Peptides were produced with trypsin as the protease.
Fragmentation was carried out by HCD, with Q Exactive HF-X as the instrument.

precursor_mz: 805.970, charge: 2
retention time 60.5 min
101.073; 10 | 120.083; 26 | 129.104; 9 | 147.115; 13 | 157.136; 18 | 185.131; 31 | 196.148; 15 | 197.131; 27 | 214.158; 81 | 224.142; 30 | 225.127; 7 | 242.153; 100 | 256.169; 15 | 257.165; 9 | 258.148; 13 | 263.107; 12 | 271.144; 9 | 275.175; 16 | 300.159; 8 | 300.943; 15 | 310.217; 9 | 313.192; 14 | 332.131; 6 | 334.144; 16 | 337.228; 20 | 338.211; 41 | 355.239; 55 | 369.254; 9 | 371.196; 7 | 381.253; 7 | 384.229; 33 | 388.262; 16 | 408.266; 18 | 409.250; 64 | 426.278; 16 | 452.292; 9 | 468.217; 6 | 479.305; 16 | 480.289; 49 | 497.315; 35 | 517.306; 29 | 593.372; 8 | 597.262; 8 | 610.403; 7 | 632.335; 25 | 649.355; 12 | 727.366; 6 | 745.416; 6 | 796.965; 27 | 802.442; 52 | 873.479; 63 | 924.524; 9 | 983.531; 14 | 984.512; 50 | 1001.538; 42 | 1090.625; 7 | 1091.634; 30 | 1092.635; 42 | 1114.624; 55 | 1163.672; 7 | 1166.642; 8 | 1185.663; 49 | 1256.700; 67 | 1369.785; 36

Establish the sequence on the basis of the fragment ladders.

Precursor: m/z 805.970; charge: 2+; neutral mass: 1609.925 Da.

From the C-terminus, the y series, with water plus one proton (19.018) as its origin:
y1 147.115: +128.097 = K
y2 275.175: +128.060 = Q
y3 388.262: +113.087 = L/I
y4 517.306: +129.044 = E
y5 632.335: +115.029 = D
y6 745.416: +113.081 = L/I
y7 802.442: +57.026 = G
y8 873.479: +71.037 = A
y9 1001.538: +128.059 = Q
y10 1114.624: +113.086 = L/I
y11 1185.663: +71.039 = A
y12 1256.700: +71.037 = A
y13 1369.785: +113.085 = L/I
Intact peptide (MH+) less the final y ion: 241.15 = a gap consistent with L/I + Q

b-ion series, N-terminus onward, starting at 1.007 (a proton):
b2 242.153: +241.146 = a gap consistent with L/I + Q
b3 355.239: +113.086 = L/I
b4 426.278: +71.039 = A
b5 497.315: +71.037 = A
b6 610.403: +113.088 = L/I

These singly charged ions give only part of the sequence: [gap 241.146]LAALQAGLDELQK. I and L are not distinguished.

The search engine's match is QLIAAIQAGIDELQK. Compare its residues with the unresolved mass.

241.146 Da is QL, whose residues add up to 241.143.
Whole peptide: calculated 1609.904 Da, measured 1609.925.

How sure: 99%
Explained peaks: b2 at 242.153, a2 at 214.158, y12 at 1256.700, b4-17 at 409.250, y8 at 873.479, y10 at 1114.624, b3 at 355.239, y7 at 802.442, y9-17 at 984.512, b5-17 at 480.289, y11 at 1185.663, y9 at 1001.538, b3-17 at 338.211, y13 at 1369.785, b5 at 497.315, internal-AAIQ at 384.229, internal-IA at 185.131, b2-18 at 224.142, y4 at 517.306, parent-18(2+) at 796.965, y5 at 632.335, b3-18 at 337.228, b4-18 at 408.266, internal-IA-28 at 157.136, y2 at 275.175, b4 at 426.278, y3 at 388.262, b5-18 at 479.305, internal-IAA at 256.169, internal-AIQ at 313.192, y9-18 at 983.531, y2-17 at 258.148, y1 at 147.115, a1 at 101.073, internal-LIAA at 369.254, y2-18 at 257.165, y1-18 at 129.104, b6-17 at 593.372, internal-ELQ at 371.196, b6 at 610.403, b2-17 at 225.127, y6 at 745.416